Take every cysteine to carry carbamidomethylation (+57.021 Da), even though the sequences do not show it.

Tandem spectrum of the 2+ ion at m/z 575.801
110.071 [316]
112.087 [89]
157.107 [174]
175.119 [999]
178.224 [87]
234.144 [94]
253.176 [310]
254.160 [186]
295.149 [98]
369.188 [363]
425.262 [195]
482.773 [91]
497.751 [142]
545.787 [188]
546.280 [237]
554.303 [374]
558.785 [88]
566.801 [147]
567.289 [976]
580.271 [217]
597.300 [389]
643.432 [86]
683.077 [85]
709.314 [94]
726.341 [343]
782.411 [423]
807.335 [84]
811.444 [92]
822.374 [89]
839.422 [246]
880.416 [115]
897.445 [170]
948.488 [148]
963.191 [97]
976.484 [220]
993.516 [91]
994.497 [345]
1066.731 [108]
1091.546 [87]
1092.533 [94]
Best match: RPDLDEIHR
Posterior probability: 0.99
Elemental formula: C48H79N17O16
Monoisotopic mass: 1149.5891 Da
Explained intensity: 77%
Neutral mass: 1149.587 Da
Residues whose order the peaks leave open: L4-D5
Peaks accounted for: 175.12: y(1) +R, 425.26: y(3) +IH, 554.30: y(4) +E, 782.41: y(6) +LD, 897.45: y(7) +D, 994.50: y(8) +P, 497.75: y(8)++, 254.16: b(2) +RP, 369.19: b(3) +D, 597.30: b(5) +LD, 726.34: b(6) +E, 839.42: b(7) +I, 976.48: b(8) +H, 157.11: y(1)-H2O, 295.15: y(2)-NH3, 880.42: y(7)-NH3, 580.27: b(5)-NH3, 709.31: b(6)-NH3, 948.49: a(8), 566.80: precursor-H2O++, 567.29: precursor-NH3++, 110.07: immonium H, 112.09: immonium R-NH3

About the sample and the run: Sample conditions: run type: standard. The peptide ions were fragmented by HCD. The peptides are synthetic standards.